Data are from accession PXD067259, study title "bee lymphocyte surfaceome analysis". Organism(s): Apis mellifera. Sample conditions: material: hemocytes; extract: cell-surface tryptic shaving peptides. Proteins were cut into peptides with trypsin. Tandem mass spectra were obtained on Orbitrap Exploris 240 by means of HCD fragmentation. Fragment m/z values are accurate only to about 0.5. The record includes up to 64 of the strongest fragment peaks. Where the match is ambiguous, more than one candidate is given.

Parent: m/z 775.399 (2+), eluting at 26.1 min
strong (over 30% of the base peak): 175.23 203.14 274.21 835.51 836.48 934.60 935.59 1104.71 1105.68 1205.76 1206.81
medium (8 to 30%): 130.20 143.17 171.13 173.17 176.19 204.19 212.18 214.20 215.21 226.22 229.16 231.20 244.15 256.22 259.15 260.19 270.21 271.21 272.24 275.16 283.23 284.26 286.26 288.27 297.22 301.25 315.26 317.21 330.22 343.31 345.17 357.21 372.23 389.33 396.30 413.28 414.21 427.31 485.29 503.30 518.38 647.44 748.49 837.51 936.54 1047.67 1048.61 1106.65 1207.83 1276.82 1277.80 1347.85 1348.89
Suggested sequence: MAAATGIVSTEETIR
Assignment confidence: firm, 99%
PTMs: none
Chemical formula: C64H112N18O24S
Calculated monoisotopic mass: 1548.7818 Da
Share of listed intensity explained: 70%
From protein: Uncharacterized protein (408347, A0A7M7R2M2)
Precursor neutral mass: 1548.783 Da
Ion assignments:
mz,ion
175.23,y1 or a2
203.14,b2
256.22,b3-H2O
270.21,y2-H2O
274.21,b3
288.27,y2
317.21,a4
345.17,b4
389.33,y3
485.29,b6-H2O
503.30,b6
518.38,y4
647.44,y5
748.49,y6
835.51,y7
836.48,y7 isotope
934.60,y8
935.59,y8 isotope
1047.67,y9
1048.61,y9 isotope
1104.71,y10
1105.68,y10 isotope
1205.76,y11
1206.81,y11 isotope
1276.82,y12
1277.80,y12 isotope
1347.85,y13
1348.89,y13 isotope